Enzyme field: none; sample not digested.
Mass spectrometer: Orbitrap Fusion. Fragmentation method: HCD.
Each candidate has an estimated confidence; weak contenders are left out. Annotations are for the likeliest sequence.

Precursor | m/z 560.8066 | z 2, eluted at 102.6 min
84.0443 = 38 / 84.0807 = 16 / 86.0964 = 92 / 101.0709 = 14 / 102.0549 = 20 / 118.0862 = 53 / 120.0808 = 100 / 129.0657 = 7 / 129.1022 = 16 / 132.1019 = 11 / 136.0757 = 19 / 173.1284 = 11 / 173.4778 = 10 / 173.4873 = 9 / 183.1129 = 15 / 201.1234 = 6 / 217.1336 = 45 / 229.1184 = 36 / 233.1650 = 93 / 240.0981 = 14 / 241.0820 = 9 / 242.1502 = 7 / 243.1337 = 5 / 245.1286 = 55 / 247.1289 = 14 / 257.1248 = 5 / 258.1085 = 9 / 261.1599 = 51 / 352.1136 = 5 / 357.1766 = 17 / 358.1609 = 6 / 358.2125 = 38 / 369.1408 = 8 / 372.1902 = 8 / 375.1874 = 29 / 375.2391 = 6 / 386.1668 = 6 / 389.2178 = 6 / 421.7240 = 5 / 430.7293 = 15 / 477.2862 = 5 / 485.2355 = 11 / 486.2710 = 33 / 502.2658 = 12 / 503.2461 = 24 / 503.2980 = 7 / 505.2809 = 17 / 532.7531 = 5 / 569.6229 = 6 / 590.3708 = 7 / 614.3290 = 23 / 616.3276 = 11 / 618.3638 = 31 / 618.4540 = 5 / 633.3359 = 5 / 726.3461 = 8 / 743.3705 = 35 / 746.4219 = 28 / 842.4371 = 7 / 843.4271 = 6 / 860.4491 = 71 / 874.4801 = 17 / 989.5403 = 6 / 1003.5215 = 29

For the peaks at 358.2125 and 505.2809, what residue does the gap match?
Difference 147.0684, in line with phenylalanine (F) (residue mass 147.0684).

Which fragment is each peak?
- y1 +V, 118.09
- y2 +E, 247.13
- y3 +Q, 375.19
- y4 +Q, 503.25
- y5 +L, 616.33
- y7 +PF, 860.45
- b2 +FI, 261.16
- b3 +P, 358.21
- b4 +F, 505.28
- b5 +L, 618.36
- b6 +Q, 746.42
- b7 +Q, 874.48
- b8 +E, 1003.52
- y2-H2O, 229.12
- y3-H2O, 357.18
- y3-NH3, 358.16
- y4-H2O, 485.24
- y7-H2O, 842.44
- y7-NH3, 843.43
- a2, 233.17
- a4, 477.29
- a5, 590.37
- PF-CO internal, 217.13
- QE-H2O internal, 240.10
- LQ internal, 242.15
- PF internal, 245.13
- QQ internal, 257.12
- QE internal, 258.11
- QQE internal, 386.17
- FLQ internal, 389.22
- PFLQ internal, 486.27
- PFLQQ internal, 614.33
- PFLQQE internal, 743.37
- Imm-E-H2O, 84.04
- Imm-L/I, 86.10
- Imm-Q, 101.07
- Imm-E, 102.05
- Imm-F, 120.08

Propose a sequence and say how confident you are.
FIPFLQQEV
How sure: 99%
Competing matches: none found

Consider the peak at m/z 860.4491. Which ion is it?
Ion y7 is the peak at m/z 860.4491: the last 7 residues (PFLQQEV), charge 1+.